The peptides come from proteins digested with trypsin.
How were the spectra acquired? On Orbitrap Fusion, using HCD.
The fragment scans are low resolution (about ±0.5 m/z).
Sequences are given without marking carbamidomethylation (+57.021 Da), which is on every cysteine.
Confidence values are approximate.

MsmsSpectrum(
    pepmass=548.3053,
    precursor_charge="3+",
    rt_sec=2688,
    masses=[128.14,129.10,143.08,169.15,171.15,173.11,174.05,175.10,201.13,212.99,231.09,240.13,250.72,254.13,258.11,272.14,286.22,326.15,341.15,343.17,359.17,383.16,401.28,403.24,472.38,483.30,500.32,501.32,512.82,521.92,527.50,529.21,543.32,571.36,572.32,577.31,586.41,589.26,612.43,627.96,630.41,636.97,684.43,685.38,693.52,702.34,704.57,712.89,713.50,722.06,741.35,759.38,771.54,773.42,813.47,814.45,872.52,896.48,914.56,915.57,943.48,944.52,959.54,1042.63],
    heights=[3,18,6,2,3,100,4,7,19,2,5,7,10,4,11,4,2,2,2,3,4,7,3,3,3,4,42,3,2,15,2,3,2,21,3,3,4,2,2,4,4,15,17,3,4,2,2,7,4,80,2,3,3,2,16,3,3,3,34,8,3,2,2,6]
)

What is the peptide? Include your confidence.
  TVGITEKTELAPVER (confidence 0.99)

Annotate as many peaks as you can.
173.11 is a2, 175.10 is y1, 201.13 is b2, 240.13 is b3-H2O, 250.72 is y4++, 258.11 is b3, 403.24 is y3, 472.38 is b5, 483.30 is y4-NH3, 500.32 is y4, 501.32 is y4 isotope, 521.92 is y9++, 571.36 is y5, 586.41 is y10++, 636.97 is y11++, 684.43 is y6, 685.38 is y6 isotope, 693.52 is y12++, 722.06 is y13++, 771.54 is y14++, 813.47 is y7, 814.45 is y7 isotope, 896.48 is y8-H2O, 914.56 is y8, 915.57 is y8 isotope, 959.54 is b9, 1042.63 is y9

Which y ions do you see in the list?
y1, y3, y4, y5, y6, y7, y8, y9, y10, y11, y12, y13 and y14.

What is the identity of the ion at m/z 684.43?
The m/z 684.43 peak is y6, meaning the last 6 residues (LAPVER), charge 1+.

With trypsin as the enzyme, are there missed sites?
It contains 1, located after K7.